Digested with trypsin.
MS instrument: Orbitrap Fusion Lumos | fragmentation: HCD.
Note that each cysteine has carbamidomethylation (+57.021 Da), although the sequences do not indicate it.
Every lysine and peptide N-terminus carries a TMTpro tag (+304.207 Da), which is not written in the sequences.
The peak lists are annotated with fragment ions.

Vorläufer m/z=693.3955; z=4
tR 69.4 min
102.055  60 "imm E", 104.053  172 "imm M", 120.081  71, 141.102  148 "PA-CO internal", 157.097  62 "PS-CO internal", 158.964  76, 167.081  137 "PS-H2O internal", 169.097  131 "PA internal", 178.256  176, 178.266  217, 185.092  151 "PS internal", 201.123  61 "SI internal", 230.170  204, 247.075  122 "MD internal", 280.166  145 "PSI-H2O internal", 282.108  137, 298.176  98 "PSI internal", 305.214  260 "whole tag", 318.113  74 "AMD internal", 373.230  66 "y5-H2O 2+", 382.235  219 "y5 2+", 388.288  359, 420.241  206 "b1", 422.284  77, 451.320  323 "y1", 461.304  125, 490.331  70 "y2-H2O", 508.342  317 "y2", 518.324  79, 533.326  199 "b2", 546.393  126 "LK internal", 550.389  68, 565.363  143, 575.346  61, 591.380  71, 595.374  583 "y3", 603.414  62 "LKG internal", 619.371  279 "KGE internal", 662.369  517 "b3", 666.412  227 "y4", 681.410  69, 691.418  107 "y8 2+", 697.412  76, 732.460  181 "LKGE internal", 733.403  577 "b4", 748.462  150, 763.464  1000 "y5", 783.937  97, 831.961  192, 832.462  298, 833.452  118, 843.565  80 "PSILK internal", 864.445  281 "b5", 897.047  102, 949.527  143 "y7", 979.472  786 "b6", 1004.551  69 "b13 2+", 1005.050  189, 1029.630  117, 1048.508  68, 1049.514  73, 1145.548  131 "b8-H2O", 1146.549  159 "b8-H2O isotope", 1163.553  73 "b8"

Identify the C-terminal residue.
Lysine, written K.

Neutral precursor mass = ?
2769.553 Da, which is the difference m/z − 1.00728 multiplied by 4.

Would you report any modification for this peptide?
The answer is no.

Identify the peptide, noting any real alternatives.
DIEAMDPSILKGEPASGK (prob. 99%)

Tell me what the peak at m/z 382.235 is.
That peak, m/z 382.235, is y5 2+: the last 5 residues (PASGK), charge 2+.

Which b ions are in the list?
b1, b2, b3, b4, b5, b6, b8 and b13.

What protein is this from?
Vesicle-fusing ATPase (Nsf, P46460), residues 151 to 168.